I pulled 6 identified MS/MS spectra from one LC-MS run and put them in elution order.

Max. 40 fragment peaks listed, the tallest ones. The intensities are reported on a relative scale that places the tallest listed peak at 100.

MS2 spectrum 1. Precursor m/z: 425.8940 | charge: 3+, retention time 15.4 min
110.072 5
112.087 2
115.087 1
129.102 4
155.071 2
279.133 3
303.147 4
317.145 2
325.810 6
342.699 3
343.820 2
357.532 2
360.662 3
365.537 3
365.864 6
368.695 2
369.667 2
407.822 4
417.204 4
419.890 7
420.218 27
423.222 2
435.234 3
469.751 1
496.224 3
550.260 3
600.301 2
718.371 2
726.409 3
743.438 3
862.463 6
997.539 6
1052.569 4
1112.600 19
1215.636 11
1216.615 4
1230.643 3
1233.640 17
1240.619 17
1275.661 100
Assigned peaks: 279.133: y2 +PY; 435.234: y3 +R; 550.260: y4 +D; 862.463: y6 +RR; 726.409: b5; 997.539: b7 +DR; 423.222: y6-17^2+; 419.890: precursor-18^3+; 420.218: precursor-17^3+; 1275.661: precursor; 112.087: R-17 immonium
Peptide call: RQERRDRPY - 0.99
Formula: C52H86N22O16 | Intensity explained: 53% | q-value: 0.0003 | Species: Homo sapiens | Precursor neutral mass: 1274.660 Da

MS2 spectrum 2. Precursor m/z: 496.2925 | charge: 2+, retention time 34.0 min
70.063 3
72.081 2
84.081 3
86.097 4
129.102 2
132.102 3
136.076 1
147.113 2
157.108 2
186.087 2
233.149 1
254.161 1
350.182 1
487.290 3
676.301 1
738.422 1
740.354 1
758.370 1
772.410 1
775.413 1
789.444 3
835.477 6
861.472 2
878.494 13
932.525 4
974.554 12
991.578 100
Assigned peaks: 132.102: y1 +L; 738.422: y7; 835.477: y8 +P; 254.161: b2 +RP; 789.444: b7; 772.410: b7-17; 991.578: precursor; 70.063: P immonium; 86.097: L/I immonium
Peptide call: RPGPPQRAL - 0.90
Formula: C43H74N16O11 | Intensity explained: 69% | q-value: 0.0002 | Species: Homo sapiens | Precursor neutral mass: 990.570 Da

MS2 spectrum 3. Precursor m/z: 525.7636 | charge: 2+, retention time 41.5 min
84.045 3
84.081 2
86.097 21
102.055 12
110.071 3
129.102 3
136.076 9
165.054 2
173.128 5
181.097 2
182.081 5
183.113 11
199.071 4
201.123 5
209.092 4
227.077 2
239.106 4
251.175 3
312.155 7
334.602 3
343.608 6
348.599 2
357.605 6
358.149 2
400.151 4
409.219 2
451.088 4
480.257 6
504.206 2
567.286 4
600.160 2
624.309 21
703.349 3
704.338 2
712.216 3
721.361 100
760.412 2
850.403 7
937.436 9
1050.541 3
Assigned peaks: 182.081: y1 +Y; 409.219: y3 +RA; 480.257: y4 +A; 567.286: y5 +S; 624.309: y6 +G; 721.361: y7 +P; 850.403: y8 +E; 937.436: y9 +S; 201.123: b2 +LS; 703.349: y7-18; 704.338: y7-17; 183.113: b2-18; 312.155: b3-18; 173.128: a2; 84.045: E-18 immonium; 86.097: L/I immonium; 102.055: E immonium; 136.076: Y immonium
Peptide call: LSEPGSARAY - 0.99
Formula: C45H71N13O16 | Intensity explained: 77% | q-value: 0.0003 | Species: Homo sapiens | Precursor neutral mass: 1049.513 Da

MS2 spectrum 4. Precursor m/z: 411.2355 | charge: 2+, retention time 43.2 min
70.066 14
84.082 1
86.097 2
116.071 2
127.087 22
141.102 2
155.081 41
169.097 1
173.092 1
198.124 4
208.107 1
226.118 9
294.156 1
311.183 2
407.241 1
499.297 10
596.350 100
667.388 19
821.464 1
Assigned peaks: 116.071: y1 +P; 173.092: y2 +G; 499.297: y5 +GRL; 596.350: y6 +P; 667.388: y7 +A; 155.081: b2 +GP; 226.118: b3 +A; 208.107: b3-18; 127.087: a2; 198.124: a3; 821.464: precursor; 141.102: int. PA-28; 169.097: int. PA; 311.183: int. PGR; 70.066: P immonium; 86.097: L/I immonium
Peptide call: GPAPGRLGP - 0.98
Formula: C36H60N12O10 | Intensity explained: 98% | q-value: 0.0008 | Species: Homo sapiens | Precursor neutral mass: 820.456 Da

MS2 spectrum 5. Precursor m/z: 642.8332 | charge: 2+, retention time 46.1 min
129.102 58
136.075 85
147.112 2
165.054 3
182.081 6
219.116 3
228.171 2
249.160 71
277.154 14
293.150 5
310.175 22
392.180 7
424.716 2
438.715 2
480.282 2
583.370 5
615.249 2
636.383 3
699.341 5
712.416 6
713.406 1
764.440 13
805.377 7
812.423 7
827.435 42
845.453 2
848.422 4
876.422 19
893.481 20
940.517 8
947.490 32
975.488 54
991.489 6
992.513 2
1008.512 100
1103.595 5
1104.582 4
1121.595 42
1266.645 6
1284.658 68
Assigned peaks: 182.081: y1 +Y; 310.175: y2 +K; 480.282: y4 +AV; 636.383: y5 +R; 764.440: y6 +Q; 893.481: y7 +E; 1008.512: y8 +D; 1121.595: y9 +L; 277.154: b2 +YL; 392.180: b3 +D; 805.377: b6 +EQR; 876.422: b7 +A; 438.715: b7^2+; 975.488: b8 +V; 293.150: y2-17; 991.489: y8-17; 249.160: a2; 848.422: a7; 947.490: a8; 1284.658: precursor; 228.171: int. VK; 136.075: Y immonium
Peptide call: YLDEQRAVKY - 0.99
Formula: C58H89N15O18 | Intensity explained: 78% | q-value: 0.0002 | Species: Homo sapiens | Precursor neutral mass: 1283.652 Da

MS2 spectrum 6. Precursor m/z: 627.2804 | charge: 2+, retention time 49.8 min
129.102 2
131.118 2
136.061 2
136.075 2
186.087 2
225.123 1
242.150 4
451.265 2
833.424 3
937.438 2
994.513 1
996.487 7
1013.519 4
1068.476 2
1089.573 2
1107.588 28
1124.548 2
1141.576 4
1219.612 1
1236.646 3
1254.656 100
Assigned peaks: 451.265: y3 +IRY; 937.438: y7; 1068.476: y8 +M; 186.087: b2 +GQ; 136.075: Y immonium
Peptide call: GQMNEQDIRY - 0.90
Formula: C51H80N16O19S | Intensity explained: 5% | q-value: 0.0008 | Species: Homo sapiens | Precursor neutral mass: 1252.546 Da

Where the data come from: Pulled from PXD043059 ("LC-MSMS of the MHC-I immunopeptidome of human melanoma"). The sample derives from Homo sapiens. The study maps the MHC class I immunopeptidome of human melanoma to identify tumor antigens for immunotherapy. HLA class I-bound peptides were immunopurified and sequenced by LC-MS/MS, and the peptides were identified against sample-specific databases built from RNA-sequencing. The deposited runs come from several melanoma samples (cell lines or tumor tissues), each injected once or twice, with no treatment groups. Sample conditions: extract: MHC class I immunoprecipitated peptides. The peptides were analyzed without enzymatic digestion. The mass spectrometer was orbitrap.